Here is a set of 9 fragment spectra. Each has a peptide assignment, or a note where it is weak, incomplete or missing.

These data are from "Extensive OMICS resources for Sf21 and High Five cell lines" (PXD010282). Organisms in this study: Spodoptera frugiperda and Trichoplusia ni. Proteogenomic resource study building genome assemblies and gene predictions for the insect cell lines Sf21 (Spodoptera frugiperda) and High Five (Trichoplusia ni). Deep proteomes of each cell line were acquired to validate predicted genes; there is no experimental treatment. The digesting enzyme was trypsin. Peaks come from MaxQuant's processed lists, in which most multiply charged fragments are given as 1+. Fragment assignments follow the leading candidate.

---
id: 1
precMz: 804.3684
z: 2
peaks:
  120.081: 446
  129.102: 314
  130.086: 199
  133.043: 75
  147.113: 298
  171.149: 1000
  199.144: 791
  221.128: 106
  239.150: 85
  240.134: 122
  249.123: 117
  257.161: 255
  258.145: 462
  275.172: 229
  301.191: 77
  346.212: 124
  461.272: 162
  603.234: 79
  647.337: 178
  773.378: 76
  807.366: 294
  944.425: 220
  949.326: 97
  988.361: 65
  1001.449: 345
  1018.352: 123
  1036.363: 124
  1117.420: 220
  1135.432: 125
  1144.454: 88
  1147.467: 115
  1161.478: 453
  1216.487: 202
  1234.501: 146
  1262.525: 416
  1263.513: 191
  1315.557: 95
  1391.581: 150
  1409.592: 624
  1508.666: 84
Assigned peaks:
y1+ +K 147.113
y2+ +Q 275.172
y4+ +SV 461.272
y6+ +GE 647.337
y7+ +C[Carbamidomethyl] 807.366
y8+ +H 944.425
y9+ +G 1001.449
y10+ +C[Carbamidomethyl] 1161.478
y11+ +T 1262.525
y12+ +F 1409.592
y13+ +V 1508.666
b2+ +VV 199.144
b3+ +F 346.212
b10+ 1147.467
b11+ +S 1234.501
y1-H2O+ 129.102
y1-NH3+ 130.086
y2-H2O+ 257.161
y2-NH3+ 258.145
y10-NH3+ 1144.454
y12-H2O+ 1391.581
b11-H2O+ 1216.487
b12-H2O+ 1315.557
a2+ 171.149
internal-FT-CO 221.128
internal-FT 249.123
F immonium 120.081
C(cam) immonium 133.043
Plausible peptides:
1. VVFTC[Carbamidomethyl]GHC[Carbamidomethyl]GESVQK (99%)
Formula: C67H106N20O22S2; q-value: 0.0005

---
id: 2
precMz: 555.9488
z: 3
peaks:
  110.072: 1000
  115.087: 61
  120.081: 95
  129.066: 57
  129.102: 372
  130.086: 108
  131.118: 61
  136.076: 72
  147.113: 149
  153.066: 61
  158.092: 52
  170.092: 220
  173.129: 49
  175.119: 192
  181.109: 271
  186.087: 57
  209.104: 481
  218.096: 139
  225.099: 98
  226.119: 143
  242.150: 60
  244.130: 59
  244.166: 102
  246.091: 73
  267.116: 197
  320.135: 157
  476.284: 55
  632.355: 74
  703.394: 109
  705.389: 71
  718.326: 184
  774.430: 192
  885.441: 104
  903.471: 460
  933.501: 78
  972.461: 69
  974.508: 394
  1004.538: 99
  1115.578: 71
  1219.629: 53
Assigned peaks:
y1+ +K 147.113
y4+ +SNK 476.284
y6+ +TQ 705.389
y8+ +DL 933.501
y9+ +A 1004.538
y11+ +SQ 1219.629
b2+ +NM 246.091
y1-H2O+ 129.102
y1-NH3+ 130.086
y10-NH3+ 1115.578
a2+ 218.096
Plausible peptides:
1. NMVTSQADLTQSNKK as its M+1 isotope (90%)
Formula: C67H117N21O26S; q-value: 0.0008

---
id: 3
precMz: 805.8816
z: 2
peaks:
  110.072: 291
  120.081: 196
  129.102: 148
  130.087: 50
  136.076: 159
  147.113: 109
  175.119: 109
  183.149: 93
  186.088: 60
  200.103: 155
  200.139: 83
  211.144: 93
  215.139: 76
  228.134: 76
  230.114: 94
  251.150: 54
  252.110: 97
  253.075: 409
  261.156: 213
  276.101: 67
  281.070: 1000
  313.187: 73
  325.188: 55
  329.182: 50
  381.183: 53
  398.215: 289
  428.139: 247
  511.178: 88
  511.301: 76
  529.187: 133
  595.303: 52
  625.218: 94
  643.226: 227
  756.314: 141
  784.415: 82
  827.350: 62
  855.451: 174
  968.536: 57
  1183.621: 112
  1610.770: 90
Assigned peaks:
y1+ +K 147.113
y2+ +N 261.156
y3+ +H 398.215
y4+ +L 511.301
y6+ +C[Carbamidomethyl]L 784.415
y7+ +A 855.451
y8+ +I 968.536
y10+ +TN 1183.621
b2+ +C[Pyro-carbamidomethyl]H 281.070
b3+ +F 428.139
b4+ +T 529.187
b5+ +N 643.226
b6+ +I 756.314
b7+ +A 827.350
y1-H2O+ 129.102
y1-NH3+ 130.087
b4-H2O+ 511.178
b5-H2O+ 625.218
a2+ 253.075
internal-NI-CO 200.139
internal-NI 228.134
internal-LH 251.150
internal-HN 252.110
internal-TNI 329.182
H immonium 110.072
F immonium 120.081
Plausible peptides:
1. C[Pyro-carbamidomethyl]HFTNIAC[Carbamidomethyl]LLHNK (75%)

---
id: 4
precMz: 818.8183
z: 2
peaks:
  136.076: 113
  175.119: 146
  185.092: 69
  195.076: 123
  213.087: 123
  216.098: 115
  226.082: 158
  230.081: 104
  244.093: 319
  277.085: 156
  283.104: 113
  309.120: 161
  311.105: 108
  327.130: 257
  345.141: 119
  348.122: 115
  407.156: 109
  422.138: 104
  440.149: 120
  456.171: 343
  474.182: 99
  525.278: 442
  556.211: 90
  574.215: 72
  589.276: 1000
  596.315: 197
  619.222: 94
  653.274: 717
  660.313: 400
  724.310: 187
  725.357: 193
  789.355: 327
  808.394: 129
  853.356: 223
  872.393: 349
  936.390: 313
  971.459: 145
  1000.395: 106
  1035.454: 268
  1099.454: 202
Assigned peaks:
y1+ +R 175.119
y5+ 653.274
y6+ +A 724.310
y7+ +E 853.356
y8+ +M[Oxidation] 1000.395
b3+ +ETN 345.141
b4+ +E 474.182
y8-CH4SO+ 936.390
y9-CH4SO+ 1099.454
b2-H2O+ 213.087
b3-H2O+ 327.130
b4-H2O+ 456.171
internal-M[Oxidation]EA 348.122
internal-NEY 407.156
internal-EYM[Oxidation]-H2O 422.138
internal-EYM[Oxidation] 440.149
Y immonium 136.076
Plausible peptides:
1. ETNEYM[Oxidation]EAPSMM[Dioxidation]R (50%)
2. ETNEYM[Oxidation]EAPSM[Dioxidation]MR (40%)
The fragments leave the site open.

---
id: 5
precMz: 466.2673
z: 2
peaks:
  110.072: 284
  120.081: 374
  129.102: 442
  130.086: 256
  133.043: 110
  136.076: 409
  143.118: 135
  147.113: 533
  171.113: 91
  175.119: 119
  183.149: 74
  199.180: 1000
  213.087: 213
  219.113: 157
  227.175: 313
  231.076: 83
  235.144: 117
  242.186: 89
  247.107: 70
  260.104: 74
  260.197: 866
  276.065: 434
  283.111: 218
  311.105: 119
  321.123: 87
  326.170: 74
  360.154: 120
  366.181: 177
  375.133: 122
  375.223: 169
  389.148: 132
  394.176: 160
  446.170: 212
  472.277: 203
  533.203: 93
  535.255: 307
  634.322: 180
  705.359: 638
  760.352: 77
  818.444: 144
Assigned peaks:
y1+ +K 147.113
y2+ +I 260.197
y3+ +D 375.223
y4+ +C[Carbamidomethyl] 535.255
y5+ +V 634.322
y6+ +A 705.359
y7+ +L 818.444
b2+ +LL 227.175
y1-H2O+ 129.102
y1-NH3+ 130.086
y2-H2O+ 242.186
a2+ 199.180
internal-AV-CO 143.118
internal-AV 171.113
internal-VC[Carbamidomethyl] 260.104
internal-C[Carbamidomethyl]D 276.065
internal-VC[Carbamidomethyl]D 375.133
internal-C[Carbamidomethyl]DI 389.148
internal-AVC[Carbamidomethyl]D 446.170
C(cam) immonium 133.043
Plausible peptides:
1. LLAVC[Carbamidomethyl]DIK (99%)
Formula: C41H74N10O12S; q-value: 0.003; Source protein: Uncharacterized protein LOC126912247 (LOC126912247, A0A9R0E6N8); Cleavage: one end was not made by the enzyme

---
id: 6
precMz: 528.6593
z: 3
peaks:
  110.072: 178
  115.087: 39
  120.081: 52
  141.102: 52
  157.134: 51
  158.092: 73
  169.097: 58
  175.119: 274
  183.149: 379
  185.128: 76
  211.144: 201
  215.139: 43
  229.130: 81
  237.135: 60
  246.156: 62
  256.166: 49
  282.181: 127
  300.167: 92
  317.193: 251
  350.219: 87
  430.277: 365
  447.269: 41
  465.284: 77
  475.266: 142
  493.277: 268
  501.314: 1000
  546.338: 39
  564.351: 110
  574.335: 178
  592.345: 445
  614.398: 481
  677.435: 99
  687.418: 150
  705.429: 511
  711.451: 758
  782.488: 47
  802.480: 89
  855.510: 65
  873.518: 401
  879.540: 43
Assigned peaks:
y1+ +R 175.119
y2+ +A 246.156
y3+ +A 317.193
y4+ +L 430.277
y5+ +A 501.314
y6+ +L 614.398
y7+ +P 711.451
y8+ +A 782.488
y9+ +P 879.540
b4+ 493.277
b5+ +V 592.345
b6+ +L 705.429
b7+ +P 802.480
b8+ +A 873.518
y1-NH3+ 158.092
y2-NH3+ 229.130
y3-NH3+ 300.167
b4-H2O+ 475.266
b5-H2O+ 574.335
b6-H2O+ 687.418
b8-H2O+ 855.510
a2+ 215.139
a4+ 465.284
a5+ 564.351
a6+ 677.435
internal-PA-CO 141.102
internal-LA-CO 157.134
internal-PA 169.097
internal-LP-CO 183.149
internal-LA 185.128
internal-LP 211.144
internal-HV 237.135
internal-ALA 256.166
internal-LPA 282.181
internal-LHV 350.219
internal-HVLP 447.269
H immonium 110.072
Plausible peptides:
1. ELLHVLPAPLALAAR (99%)
Formula: C74H126N20O18; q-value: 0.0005; Source protein: Integrator complex subunit 9 (LOC118278270, A0A2H1WHU2)

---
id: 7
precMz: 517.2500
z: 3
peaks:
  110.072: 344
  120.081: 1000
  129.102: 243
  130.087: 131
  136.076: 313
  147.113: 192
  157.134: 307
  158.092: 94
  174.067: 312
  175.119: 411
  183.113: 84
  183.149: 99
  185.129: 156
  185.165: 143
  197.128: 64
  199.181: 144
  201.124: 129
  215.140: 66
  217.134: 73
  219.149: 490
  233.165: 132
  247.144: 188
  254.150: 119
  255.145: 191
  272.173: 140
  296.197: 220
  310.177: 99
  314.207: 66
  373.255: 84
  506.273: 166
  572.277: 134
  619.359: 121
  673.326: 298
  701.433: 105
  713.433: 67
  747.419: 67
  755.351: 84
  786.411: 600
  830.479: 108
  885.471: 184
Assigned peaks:
y1+ +R 175.119
y2+ +P 272.173
y4+ +SF 506.273
y5+ +I 619.359
y5++ 310.177
y6+ +Q 747.419
b2+ +IA 185.129
y1-NH3+ 158.092
y2-NH3+ 255.145
a2+ 157.134
F immonium 120.081
Plausible peptides:
1. IAEDC[Carbamidomethyl]GGVQISFPR as its M+1 isotope (55%)
2. IAEDC[Carbamidomethyl]GGVQ[Deamidated]ISFPR (20%)
The extra dalton could be deamidation or an isotope peak.

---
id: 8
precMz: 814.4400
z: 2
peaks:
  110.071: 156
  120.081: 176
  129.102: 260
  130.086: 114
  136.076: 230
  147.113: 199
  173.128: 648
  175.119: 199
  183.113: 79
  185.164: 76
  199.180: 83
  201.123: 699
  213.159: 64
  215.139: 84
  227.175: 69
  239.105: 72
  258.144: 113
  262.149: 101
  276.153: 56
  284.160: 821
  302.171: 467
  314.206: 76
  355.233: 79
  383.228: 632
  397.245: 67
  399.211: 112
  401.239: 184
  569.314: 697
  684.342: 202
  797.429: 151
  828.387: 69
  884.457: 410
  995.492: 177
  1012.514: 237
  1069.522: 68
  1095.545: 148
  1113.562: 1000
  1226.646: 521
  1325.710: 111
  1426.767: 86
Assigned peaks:
y1+ +R 175.119
y2+ +S 262.149
y3+ +H 399.211
y5+ +GL 569.314
y6+ +D 684.342
y7+ +I 797.429
y8+ +S 884.457
y9+ +Q 1012.514
y10+ +T 1113.562
y11+ +I 1226.646
y12+ +V 1325.710
y13+ +T 1426.767
b2+ +SI 201.123
b3+ +T 302.171
b4+ +V 401.239
y9-NH3+ 995.492
y10-H2O+ 1095.545
b2-H2O+ 183.113
b3-H2O+ 284.160
b4-H2O+ 383.228
a2+ 173.128
internal-VI-CO 185.164
internal-VI 213.159
internal-IT 215.139
internal-ITV 314.206
H immonium 110.071
Plausible peptides:
1. SITVITQSIDGLHSR as its M+1 isotope (90%)
Formula: C69H119N21O24; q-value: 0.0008

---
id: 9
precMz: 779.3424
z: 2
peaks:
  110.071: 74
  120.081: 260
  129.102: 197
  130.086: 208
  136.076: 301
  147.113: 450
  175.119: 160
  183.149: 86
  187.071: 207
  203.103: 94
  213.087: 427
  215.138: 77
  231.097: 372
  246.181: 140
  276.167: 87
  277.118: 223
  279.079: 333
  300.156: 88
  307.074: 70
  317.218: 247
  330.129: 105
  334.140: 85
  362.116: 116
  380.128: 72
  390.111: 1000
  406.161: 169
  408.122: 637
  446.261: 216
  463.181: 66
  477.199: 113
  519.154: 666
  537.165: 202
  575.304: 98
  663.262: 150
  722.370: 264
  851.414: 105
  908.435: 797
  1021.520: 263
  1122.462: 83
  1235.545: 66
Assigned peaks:
y1+ +K 147.113
y2+ +V 246.181
y3+ +A 317.218
y4+ +E 446.261
y5+ +E 575.304
y6+ +F 722.370
y7+ +E 851.414
y8+ +G 908.435
y9+ +L 1021.520
b2+ +C[Pyro-carbamidomethyl]Y 307.074
b3+ +T 408.122
b4+ +E 537.165
y1-H2O+ 129.102
y1-NH3+ 130.086
b3-H2O+ 390.111
b4-H2O+ 519.154
a2+ 279.079
a3+ 380.128
internal-GE 187.071
internal-TE-CO 203.103
internal-TE-H2O 213.087
internal-TE 231.097
internal-EF 277.118
internal-ELG 300.156
internal-EEA 330.129
internal-GEF 334.140
internal-EFE 406.161
internal-GEFE 463.181
internal-FEEA 477.199
F immonium 120.081
Y immonium 136.076
Plausible peptides:
1. C[Pyro-carbamidomethyl]YTELGEFEEAVK (75%)